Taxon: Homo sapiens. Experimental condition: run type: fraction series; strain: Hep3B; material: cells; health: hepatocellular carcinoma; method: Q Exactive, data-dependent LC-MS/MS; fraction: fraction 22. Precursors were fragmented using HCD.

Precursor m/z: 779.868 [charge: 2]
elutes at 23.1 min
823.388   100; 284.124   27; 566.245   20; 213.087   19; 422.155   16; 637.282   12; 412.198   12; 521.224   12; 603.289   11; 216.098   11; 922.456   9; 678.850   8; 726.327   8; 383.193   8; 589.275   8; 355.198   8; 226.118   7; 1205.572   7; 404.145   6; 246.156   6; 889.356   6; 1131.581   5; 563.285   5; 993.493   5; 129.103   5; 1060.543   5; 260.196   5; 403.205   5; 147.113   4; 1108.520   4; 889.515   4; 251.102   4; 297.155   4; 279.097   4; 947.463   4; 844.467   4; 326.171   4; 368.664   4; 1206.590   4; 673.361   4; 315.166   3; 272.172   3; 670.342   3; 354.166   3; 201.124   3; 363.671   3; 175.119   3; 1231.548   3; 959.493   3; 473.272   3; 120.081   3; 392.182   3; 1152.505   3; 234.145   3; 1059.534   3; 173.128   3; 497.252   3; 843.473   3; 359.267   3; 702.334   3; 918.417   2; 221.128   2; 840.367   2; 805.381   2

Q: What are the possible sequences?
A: [Gln->pyro-Glu]-QELPDAVPHGEMPR, very strong

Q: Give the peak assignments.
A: 175.119 is y1; 272.172 is y2; 589.275 is y5; 823.388 is y7; 412.198 is y7²⁺; 922.456 is y8; 993.493 is y9; 497.252 is y9²⁺; 1108.520 is y10; 1205.572 is y11; 603.289 is y11²⁺; 354.166 is b3; 566.245 is b5; 637.282 is b6; 805.381 is y7-H2O; 213.087 is a2; 326.171 is a3; 284.124 is internal-PDA; 383.193 is internal-PDAV